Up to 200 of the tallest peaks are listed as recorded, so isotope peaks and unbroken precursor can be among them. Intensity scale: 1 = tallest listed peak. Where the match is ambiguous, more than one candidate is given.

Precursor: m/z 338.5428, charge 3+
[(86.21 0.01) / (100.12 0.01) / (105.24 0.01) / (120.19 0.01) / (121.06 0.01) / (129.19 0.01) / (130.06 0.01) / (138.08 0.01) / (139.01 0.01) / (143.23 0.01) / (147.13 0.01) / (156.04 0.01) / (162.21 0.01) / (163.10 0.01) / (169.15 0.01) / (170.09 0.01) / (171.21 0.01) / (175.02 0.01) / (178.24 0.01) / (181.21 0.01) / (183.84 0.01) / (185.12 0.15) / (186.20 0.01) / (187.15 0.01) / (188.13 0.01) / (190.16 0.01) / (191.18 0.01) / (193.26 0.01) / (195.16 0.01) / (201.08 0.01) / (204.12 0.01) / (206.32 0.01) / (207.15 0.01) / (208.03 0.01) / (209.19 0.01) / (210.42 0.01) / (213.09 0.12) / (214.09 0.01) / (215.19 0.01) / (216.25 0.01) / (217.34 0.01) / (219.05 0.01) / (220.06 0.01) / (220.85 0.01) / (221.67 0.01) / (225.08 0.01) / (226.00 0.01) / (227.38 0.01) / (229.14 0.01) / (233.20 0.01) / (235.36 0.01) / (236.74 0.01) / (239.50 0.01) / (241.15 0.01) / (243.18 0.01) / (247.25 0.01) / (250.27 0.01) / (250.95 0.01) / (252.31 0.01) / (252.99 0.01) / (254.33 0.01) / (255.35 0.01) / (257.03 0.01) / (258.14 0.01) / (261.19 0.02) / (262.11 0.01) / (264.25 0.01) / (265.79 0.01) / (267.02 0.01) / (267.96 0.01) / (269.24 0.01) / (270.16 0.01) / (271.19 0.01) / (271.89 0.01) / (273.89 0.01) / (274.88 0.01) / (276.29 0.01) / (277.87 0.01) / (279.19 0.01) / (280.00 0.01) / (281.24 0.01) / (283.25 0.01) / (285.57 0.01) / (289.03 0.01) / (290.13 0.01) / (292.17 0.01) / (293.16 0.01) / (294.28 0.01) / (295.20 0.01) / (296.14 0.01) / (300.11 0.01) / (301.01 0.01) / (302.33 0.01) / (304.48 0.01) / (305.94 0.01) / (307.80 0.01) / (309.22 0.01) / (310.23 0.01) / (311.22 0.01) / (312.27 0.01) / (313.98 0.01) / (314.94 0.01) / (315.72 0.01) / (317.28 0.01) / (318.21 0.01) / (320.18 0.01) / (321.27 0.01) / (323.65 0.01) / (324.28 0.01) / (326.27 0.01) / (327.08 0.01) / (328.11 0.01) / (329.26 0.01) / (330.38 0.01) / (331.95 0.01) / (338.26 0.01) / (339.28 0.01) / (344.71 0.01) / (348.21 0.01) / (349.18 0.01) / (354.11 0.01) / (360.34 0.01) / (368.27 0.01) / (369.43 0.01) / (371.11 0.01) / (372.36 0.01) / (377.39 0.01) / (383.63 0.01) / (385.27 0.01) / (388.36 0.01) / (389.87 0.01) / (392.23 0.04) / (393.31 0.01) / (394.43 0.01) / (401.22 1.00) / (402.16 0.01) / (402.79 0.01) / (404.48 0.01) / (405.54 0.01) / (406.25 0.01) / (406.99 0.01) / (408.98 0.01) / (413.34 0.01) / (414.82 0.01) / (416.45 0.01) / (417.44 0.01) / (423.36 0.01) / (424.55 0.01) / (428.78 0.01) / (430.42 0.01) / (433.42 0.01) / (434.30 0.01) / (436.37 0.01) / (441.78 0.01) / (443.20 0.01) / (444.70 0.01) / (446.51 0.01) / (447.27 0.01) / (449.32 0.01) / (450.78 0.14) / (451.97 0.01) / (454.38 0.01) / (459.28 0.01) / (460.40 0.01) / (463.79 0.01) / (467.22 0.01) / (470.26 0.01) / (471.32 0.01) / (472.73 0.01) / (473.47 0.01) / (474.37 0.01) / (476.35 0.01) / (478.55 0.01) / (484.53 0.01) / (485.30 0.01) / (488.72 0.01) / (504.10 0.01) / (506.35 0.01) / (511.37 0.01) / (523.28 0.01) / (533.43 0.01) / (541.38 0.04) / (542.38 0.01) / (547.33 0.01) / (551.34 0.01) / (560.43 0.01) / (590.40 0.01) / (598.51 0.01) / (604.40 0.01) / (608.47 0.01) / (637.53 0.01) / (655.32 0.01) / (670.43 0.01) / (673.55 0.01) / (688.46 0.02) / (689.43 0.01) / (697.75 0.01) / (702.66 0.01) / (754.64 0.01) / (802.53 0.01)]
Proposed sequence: IVLFSHLGK (confidence 99%)
Modified residues: none
Chemical formula: C49H80N12O11
Calculated monoisotopic mass: 1012.6070 Da
Error: -0.4 ppm
Cleavages seen: 3 of 8
Protein: Phosphoglycerate kinase (pgk, A6QF82)
Organism: Staphylococcus aureus
Measured neutral mass: 1012.607 Da
What each peak is:
- 185.12: a2
- 213.09: b2
- 392.23: y7-H2O²⁺
- 401.22: y7²⁺
- 450.78: y8²⁺
- 541.38: y5
- 542.38: y5 M+1

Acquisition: The sample comes from Staphylococcus aureus subsp. aureus str. Newman. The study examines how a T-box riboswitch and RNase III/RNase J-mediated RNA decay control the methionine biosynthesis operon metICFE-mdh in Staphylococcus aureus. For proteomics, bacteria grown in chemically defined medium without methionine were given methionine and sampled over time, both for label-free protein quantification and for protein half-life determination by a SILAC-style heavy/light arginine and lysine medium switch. Proteins were proteolysed with trypsin. The technique used to fragment the peptides was CID. Low-resolution MS/MS; allow 0.5 m/z on fragment masses.